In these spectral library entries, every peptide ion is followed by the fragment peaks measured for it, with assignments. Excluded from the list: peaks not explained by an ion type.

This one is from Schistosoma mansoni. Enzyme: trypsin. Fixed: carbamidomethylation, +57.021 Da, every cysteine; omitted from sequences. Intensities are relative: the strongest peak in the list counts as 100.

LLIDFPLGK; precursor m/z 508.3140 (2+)
84.081:14 <immonium K-NH3>
86.097:100 <immonium L/I>
88.039:5 <immonium D>
120.081:24 <immonium F>
129.102:14 <y1-H2O>
130.086:6 <y1-NH3>
147.112:11 <y1>
187.108:3 <y2-NH3>
199.180:18 <a2>
204.134:7 <y2>
227.175:7 <b2>
268.165:2 <PLG internal>
414.270:10 <y4>
561.338:4 <y5>
676.369:2 <y6>
789.447:2 <y7>
Probability correct: 99%

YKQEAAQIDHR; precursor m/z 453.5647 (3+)
101.071:19 <immonium Q>
102.055:19 <immonium E>
110.071:45 <immonium H>
136.076:54 <immonium Y>
175.118:45 <y1>
262.138:9 <y4-NH3²⁺>
294.166:7 <y2-H2O>
312.178:100 <y2>
427.203:14 <y3>
525.264:20 <y9-H2O²⁺>
540.290:15 <y4>
651.320:8 <y5-NH3>
668.348:10 <y5>
691.347:9 <b6>
739.379:6 <y6>
Probability correct: 99%